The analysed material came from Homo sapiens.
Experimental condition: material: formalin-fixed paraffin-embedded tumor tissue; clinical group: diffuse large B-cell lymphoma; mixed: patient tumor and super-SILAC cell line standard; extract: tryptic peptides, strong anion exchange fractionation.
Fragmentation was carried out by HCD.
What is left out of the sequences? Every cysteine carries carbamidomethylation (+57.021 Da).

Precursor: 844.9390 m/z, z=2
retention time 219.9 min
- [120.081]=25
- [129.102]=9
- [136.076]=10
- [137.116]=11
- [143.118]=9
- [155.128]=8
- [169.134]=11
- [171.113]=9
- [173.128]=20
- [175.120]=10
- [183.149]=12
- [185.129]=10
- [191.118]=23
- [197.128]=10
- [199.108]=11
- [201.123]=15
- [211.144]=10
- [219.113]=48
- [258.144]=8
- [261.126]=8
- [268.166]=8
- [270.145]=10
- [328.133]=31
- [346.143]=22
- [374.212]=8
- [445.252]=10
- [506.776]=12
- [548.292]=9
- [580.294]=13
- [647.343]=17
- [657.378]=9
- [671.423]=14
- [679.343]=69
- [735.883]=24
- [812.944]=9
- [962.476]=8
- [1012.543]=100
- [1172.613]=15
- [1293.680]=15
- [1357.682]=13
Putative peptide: AFLPTM[Oxidation]PEDLLAQAR
Confidence in the match: confident, 99%
Calculated monoisotopic mass: 1687.8603 Da; Error: +1.8 ppm; Explained intensity: 76%; Backbone bonds with an ion: 8 of 14; From protein: E3 ubiquitin-protein ligase RNF213 (RNF213, Q63HN8); Organism: Homo sapiens; Observed mass: 1687.863 Da; Order not fixed by the main ion series: A1-F2, P4-T5, P7-D9, Q13-A14
Annotated peaks:
175.120	y1 +R
374.212	y3 +QA
445.252	y4 +A
671.423	y6 +LL
1012.543	y9 +PED
506.776	y9^2+
580.294	y10^2+ +M[Oxidation]
1357.682	y12 +PT
679.343	y12^2+
735.883	y13^2+ +L
219.113	b2 +AF
548.292	y10-64^2+
1293.680	y12-64
647.343	y12-64^2+
191.118	a2
812.944	p-64^2+
171.113	internal PT-28
183.149	internal LP-28
185.129	internal LA
199.108	internal PT
211.144	internal LP
328.133	internal PTM[Oxidation]-18
346.143	internal PTM[Oxidation]
120.081	imm. F